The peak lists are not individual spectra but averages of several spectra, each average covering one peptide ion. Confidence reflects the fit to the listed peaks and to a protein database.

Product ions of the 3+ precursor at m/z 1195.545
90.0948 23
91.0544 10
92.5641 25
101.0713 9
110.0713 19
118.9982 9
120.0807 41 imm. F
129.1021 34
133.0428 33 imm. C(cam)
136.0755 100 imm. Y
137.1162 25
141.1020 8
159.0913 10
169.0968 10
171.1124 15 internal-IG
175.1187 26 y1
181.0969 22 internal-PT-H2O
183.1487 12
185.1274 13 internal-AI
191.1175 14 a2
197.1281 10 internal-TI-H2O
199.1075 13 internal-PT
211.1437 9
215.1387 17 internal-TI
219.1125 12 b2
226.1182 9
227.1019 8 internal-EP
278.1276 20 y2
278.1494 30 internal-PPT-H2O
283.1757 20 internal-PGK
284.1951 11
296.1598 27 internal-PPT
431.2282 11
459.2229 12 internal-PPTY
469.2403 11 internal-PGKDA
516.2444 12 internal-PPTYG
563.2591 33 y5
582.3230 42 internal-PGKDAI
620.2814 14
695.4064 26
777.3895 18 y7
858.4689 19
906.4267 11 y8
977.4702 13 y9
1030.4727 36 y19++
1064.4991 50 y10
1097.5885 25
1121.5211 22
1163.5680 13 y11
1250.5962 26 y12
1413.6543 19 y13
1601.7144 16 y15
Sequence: AFC[+57.0215]EPGKDAILYC[+57.0215]PPTYGMYSVSAETIGVECR [probable]
PTMs: carbamidomethylation on C3 and carbamidomethylation on C13 | Molecular formula: C157H238N38O50S4 | Theoretical neutral mass: 3583.6132 Da | Bonds covered: 13 of 31 | Organism: Escherichia coli | Order not fixed by the main ion series: A1-F2, C3-C13, P14-Y17, G18-M19, T26-I27, G28-E30

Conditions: The sample was obtained from Escherichia coli. Fragmentation = HCD.